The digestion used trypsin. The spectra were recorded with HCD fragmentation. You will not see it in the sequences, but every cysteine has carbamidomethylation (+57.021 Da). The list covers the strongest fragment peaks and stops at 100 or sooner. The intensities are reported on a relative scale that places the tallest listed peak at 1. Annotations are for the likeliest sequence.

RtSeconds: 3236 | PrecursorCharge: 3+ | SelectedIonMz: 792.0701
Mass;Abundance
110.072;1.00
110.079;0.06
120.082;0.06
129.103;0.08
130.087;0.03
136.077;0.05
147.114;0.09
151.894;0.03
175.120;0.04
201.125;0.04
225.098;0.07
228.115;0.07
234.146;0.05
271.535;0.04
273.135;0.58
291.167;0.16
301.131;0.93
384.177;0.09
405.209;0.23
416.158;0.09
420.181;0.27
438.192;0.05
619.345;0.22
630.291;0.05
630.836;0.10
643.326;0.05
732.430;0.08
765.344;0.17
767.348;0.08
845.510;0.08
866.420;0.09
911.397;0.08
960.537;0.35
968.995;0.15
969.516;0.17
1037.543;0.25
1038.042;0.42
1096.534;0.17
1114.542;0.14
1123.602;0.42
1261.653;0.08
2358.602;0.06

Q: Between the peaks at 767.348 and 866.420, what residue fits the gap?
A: The step is 99.072; valine (V) has residue mass 99.068 and matches it.

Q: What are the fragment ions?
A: y1 +K = 147.114, y2 +S = 234.146, y3 +G = 291.167, y4 +N = 405.209, y6 +TL = 619.345, y7 +L = 732.430, y8 +L = 845.510, y9 +D = 960.537, y10 +Y = 1123.602, y11++ +H = 630.836, y17++ = 968.995, y18++ +H = 1037.543, b2 +HY = 301.131, b3 +H = 438.192, b6 +SIE = 767.348, b6++ = 384.177, b7 +V = 866.420, b9 +FT = 1114.542, b12++ +HYD = 765.344, y1-H2O = 129.103, y1-NH3 = 130.087, b3-H2O = 420.181, b9-H2O = 1096.534, a2 = 273.135, int SI = 201.125, int HS = 225.098, int HYD = 416.158, Imm-H = 110.072, Imm-F = 120.082, Imm-Y = 136.077, y18++ isotope = 1038.042

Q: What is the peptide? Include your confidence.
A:
- HYHSIEVFTHYDLLTLNGSK	high